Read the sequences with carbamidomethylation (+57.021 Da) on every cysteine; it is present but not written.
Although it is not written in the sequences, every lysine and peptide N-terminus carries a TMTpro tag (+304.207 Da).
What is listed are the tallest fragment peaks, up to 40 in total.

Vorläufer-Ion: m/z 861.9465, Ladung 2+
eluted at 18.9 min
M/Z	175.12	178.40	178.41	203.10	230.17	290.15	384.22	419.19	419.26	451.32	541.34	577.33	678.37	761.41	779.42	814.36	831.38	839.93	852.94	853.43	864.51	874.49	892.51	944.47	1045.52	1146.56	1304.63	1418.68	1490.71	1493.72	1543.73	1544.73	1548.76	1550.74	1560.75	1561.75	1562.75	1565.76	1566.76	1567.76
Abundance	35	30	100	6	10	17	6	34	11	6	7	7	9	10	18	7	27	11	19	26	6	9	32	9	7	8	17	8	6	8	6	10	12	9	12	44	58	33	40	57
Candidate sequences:
* NGTTTLPISDEDR - secure
Formula: C65[13C]7H120N18[15N]2O28; Explained intensity: 39%; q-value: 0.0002; Organism: Homo sapiens; Peptide ends: one end was not made by the enzyme; Residues the ladder does not order: G2-T3, P7-D10
Peaks accounted for: 175.12: y1; 290.15: y2; 419.19: y3; 419.26: b1; 577.33: b3; 678.37: b4; 761.41: b5-H2O; 779.42: b5; 814.36: y7-NH3; 831.38: y7; 852.94: precursor-H2O++; 853.43: precursor-NH3++; 864.51: a6; 874.49: b6-H2O; 892.51: b6; 944.47: y8; 1045.52: y9; 1146.56: y10; 1304.63: y12

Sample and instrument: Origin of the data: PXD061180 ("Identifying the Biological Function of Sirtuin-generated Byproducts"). Sample from Homo sapiens. Sample conditions: strain: HCT116; material: cell lysate; extract: soluble fraction after 48-58 °C heat gradient; multiplexed treatments: water control, O-acetyl-ADP-ribose, ADP-ribose, nicotinamide, NAD, AMP (1 mM each). Proteins were subjected to digestion with trypsin. MS2 spectra: HCD, acquired on Orbitrap Fusion Lumos.